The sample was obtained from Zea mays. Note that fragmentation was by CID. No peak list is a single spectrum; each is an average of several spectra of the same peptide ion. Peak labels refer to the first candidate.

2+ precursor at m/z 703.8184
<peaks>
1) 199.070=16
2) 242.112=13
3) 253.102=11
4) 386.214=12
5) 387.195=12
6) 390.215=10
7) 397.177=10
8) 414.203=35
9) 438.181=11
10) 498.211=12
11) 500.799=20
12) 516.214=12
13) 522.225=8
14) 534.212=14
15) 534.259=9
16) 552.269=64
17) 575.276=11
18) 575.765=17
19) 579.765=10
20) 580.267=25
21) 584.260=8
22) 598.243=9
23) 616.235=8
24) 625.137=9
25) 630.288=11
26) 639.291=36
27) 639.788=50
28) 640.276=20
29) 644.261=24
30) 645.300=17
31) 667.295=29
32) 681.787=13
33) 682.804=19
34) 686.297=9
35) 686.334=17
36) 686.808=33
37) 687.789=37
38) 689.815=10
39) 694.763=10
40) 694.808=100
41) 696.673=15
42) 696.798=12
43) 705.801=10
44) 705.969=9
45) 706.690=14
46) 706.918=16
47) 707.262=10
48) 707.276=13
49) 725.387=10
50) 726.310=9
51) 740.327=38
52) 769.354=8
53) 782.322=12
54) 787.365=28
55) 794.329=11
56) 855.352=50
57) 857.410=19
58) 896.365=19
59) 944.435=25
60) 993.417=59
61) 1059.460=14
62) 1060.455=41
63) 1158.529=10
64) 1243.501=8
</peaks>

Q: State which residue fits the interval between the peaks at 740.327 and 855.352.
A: The distance between the peaks is 115.025, which fits the residue mass of aspartate (D), 115.027.

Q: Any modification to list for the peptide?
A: No, nothing to report.

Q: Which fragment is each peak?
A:
552.269	y4
667.295	y5 +D
782.322	y6 +D
896.365	y7 +N
993.417	y8 +P
639.291	y10 2+ +QR
414.203	b3 +EQR
740.327	b6 +PND
855.352	b7 +D
387.195	y3-H2O
534.259	y4-H2O
630.288	y10-H2O 2+
397.177	b3-NH3
386.214	a3
694.808	parent-H2O 2+
639.788	y10 2+ isotope

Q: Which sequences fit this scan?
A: EQRPNDDFTER (confidence 0.99)